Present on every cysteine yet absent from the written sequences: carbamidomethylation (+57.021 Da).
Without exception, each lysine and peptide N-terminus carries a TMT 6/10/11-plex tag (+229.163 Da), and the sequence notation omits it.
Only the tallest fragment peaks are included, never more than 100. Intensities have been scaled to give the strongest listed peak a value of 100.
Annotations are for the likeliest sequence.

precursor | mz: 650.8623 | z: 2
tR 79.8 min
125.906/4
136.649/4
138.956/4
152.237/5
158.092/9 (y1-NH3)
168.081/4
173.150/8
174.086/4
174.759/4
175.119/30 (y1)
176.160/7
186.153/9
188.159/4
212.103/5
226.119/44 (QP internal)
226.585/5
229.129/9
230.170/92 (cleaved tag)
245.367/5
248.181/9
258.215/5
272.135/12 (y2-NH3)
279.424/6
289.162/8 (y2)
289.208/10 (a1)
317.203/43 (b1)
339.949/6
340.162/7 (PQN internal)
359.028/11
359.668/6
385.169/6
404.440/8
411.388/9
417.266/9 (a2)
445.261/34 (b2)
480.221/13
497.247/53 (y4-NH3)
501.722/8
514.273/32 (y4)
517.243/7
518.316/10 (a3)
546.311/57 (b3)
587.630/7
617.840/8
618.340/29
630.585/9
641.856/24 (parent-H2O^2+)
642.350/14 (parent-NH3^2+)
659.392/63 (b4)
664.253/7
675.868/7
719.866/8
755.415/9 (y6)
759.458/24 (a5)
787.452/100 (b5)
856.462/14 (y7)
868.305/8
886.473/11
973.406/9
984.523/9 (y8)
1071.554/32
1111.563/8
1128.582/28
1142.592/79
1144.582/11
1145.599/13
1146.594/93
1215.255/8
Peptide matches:
1) SQTLQPQNR | 0.99
Mass error: +0.2 ppm | Share of listed intensity explained: 56%

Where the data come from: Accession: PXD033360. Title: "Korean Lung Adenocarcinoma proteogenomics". The sample was sourced from Homo sapiens. Sample conditions: material: lung tissue; clinical group: never-smoker lung adenocarcinoma without EGFR or ALK alteration; extract: tryptic peptides, high-pH reversed-phase fraction, global proteome; fraction: 7. The sample was digested using trypsin. Instrument: Q Exactive, HCD.